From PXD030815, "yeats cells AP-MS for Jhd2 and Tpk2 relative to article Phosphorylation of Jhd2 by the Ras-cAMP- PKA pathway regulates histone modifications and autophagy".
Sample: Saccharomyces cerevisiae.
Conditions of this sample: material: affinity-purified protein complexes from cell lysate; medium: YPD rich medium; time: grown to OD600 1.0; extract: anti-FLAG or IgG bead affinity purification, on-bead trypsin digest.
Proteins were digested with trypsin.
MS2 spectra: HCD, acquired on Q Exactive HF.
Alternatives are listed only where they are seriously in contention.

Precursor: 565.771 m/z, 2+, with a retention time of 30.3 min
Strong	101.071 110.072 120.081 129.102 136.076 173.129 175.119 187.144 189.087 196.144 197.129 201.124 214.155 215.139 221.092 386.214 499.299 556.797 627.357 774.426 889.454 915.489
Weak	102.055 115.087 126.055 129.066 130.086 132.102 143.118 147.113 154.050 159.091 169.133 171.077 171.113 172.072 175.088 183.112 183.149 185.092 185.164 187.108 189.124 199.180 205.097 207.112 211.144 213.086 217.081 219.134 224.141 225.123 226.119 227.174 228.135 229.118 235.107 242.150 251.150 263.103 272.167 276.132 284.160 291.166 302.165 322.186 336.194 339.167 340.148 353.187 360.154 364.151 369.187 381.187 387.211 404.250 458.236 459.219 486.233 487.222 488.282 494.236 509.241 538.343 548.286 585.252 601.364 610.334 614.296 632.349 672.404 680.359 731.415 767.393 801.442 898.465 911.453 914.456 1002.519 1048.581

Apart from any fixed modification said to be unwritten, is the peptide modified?
No, none.

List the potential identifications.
{"SEFSFELSGK": 0.99}

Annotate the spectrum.
120.081 immonium F; 129.102 y1-H2O; 189.087 a2; 217.081 b2; 147.113 y1; 767.393 y7; 291.166 y3; 914.456 y8; 130.086 y1-NH3; 102.055 immonium E; 680.359 y6; 404.250 y4; 187.108 y2-NH3; 364.151 b3

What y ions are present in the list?
y1, y3, y4, y6, y7 and y8.

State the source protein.
tRNA wybutosine-synthesizing protein 3 (TYW3, P53177), residues 104 to 113.